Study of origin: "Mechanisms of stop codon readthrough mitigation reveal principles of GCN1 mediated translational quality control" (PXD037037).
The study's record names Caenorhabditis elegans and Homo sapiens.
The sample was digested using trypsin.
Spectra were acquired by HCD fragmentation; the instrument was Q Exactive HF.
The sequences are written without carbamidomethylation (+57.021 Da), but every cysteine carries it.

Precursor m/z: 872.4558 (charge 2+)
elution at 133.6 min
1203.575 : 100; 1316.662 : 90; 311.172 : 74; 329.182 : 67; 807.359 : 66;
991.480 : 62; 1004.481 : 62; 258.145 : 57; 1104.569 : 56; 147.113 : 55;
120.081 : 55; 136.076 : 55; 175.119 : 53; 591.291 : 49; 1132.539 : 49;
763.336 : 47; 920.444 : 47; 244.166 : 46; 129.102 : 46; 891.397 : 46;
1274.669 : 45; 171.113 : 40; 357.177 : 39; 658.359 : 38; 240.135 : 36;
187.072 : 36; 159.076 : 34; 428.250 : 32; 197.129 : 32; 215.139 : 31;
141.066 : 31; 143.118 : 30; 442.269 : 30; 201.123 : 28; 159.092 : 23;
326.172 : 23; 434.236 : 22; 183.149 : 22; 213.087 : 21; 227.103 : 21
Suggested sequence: AVSAVLAQIQGDEWTR
Conf.: 99%
PTMs: none
Formula: C76H122N22O25
Theoretical neutral mass: 1742.8951 Da
Error: +1.1 ppm
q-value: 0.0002
Source protein: NADPH-dependent diflavin oxidoreductase 1 (fre-1, M1ZMI3)
Residues: 559-574
Protein's organism: Caenorhabditis elegans
Assignments: 141.066 -> internal SA-H2O | 143.118 -> a2 | 159.076 -> internal SA | 159.092 -> imm W | 171.113 -> b2 | 175.119 -> y1 | 240.135 -> b3-H2O | 258.145 -> b3 | 311.172 -> b4-H2O | 329.182 -> b4 | 428.250 -> b5 | 591.291 -> y4 | 763.336 -> y6 | 891.397 -> y7 | 1004.481 -> y8 | 1132.539 -> y9 | 1203.575 -> y10 | 1316.662 -> y11